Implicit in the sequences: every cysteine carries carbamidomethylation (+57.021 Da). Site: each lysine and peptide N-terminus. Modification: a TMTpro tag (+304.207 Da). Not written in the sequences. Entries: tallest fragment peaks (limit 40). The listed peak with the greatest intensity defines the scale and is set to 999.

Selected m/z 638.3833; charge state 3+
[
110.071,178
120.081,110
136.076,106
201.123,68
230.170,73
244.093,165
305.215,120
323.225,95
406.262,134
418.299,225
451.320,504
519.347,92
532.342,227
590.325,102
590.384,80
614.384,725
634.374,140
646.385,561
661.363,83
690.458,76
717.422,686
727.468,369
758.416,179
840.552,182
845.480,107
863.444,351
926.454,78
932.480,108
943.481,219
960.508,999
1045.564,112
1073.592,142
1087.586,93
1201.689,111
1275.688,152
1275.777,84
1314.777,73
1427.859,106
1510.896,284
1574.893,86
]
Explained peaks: 451.320 y1, 614.384 y2, 727.468 y3, 840.552 y4, 418.299 b1, 532.342 b2, 646.385 b3, 717.422 b4, 845.480 b5, 960.508 b6, 1073.592 b7, 943.481 b6-NH3, 244.093 internal QD, 136.076 immonium Y, 305.215 whole tag
Best match: INNAQDILLYK (high, 99%)
Precursor mass error: +0.1 ppm | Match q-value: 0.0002 | Precursor neutral mass: 1912.128 Da

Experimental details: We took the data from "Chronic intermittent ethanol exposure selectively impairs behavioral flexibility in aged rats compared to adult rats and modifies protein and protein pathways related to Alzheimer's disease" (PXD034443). Taxonomy: Rattus norvegicus. Experimental condition: material: hippocampus; time: aged (70 weeks old at start); tmt mix: ethanol gavage and water gavage rats; fraction: 10. The proteins were cleaved with trypsin. Tandem mass spectra were obtained on Q Exactive HF.